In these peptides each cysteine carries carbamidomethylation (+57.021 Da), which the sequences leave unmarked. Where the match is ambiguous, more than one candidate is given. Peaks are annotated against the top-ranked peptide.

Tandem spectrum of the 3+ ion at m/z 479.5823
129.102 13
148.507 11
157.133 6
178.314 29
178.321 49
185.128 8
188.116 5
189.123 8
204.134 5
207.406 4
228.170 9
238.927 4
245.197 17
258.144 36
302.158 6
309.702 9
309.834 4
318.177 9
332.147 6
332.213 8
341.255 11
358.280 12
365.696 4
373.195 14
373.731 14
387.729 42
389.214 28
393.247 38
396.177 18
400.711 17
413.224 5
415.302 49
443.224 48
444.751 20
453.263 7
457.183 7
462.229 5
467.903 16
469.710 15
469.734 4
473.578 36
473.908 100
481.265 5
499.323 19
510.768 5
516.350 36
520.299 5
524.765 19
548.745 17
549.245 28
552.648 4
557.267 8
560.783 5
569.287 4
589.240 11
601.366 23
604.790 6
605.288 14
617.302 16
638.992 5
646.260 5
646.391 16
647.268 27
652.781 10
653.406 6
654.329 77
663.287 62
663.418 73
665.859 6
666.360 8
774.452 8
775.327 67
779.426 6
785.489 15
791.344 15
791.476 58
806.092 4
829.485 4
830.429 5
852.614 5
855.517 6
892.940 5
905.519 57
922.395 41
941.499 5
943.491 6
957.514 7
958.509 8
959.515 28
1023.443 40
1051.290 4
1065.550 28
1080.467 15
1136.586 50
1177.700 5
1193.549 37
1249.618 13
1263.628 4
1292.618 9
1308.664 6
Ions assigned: {"y2 +GK": 204.134, "y3 +N": 318.177, "y4 +A": 389.214, "y5 +C": 549.245, "y6 +N": 663.287, "y6^2": 332.147, "y7 +Q": 791.344, "y7^2": 396.177, "y8^2 +F": 469.710, "y10^2 +GT": 548.745, "y11^2 +L": 605.288, "z2 +GK": 188.116, "z3 +N": 302.158, "z4 +A": 373.195, "z6 +NC": 647.268, "z7 +Q": 775.327, "z8 +F": 922.395, "z9 +T": 1023.443, "z10 +G": 1080.467, "z11 +L": 1193.549, "z12 +V": 1292.618, "b2 +KV": 228.170, "b3 +L": 341.255, "b5 +GT": 499.323, "b6 +F": 646.391, "b7 +Q": 774.452, "b7^2": 387.729, "b8^2 +N": 444.751, "b9^2 +C": 524.765, "b11^2 +AN": 617.302, "c2 +KV": 245.197, "c3 +L": 358.280, "c4 +G": 415.302, "c5 +T": 516.350, "c6 +F": 663.418, "c6^2": 332.213, "c7 +Q": 791.476, "c8 +N": 905.519, "c8^2": 453.263, "c9 +C": 1065.550, "c10 +A": 1136.586, "c12^2 +NG": 654.329, "y1-H2O": 129.102, "y6-NH3": 646.260, "z2+H": 189.123, "c11-H": 1249.618, "precursor-H2O^3": 473.578, "precursor-NH3^3": 473.908}
ID: KVLGTFQNCANGK
Probability correct: 0.99
Could also be: none
Molecular formula: C61H101N19O19S
Monoisotopic mass: 1435.7242 Da
Precursor mass error: +0.6 ppm
Share of listed intensity explained: 70%
Cleavages seen: 12 of 12
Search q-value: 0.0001
Order taken from the database: none

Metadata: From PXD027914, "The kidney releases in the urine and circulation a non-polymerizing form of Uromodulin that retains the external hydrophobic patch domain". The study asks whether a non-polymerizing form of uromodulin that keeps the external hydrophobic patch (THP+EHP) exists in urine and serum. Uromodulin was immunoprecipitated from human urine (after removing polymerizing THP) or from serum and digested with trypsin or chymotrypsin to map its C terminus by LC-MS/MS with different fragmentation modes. Proteins were proteolysed with trypsin. Frag. method: EThcD.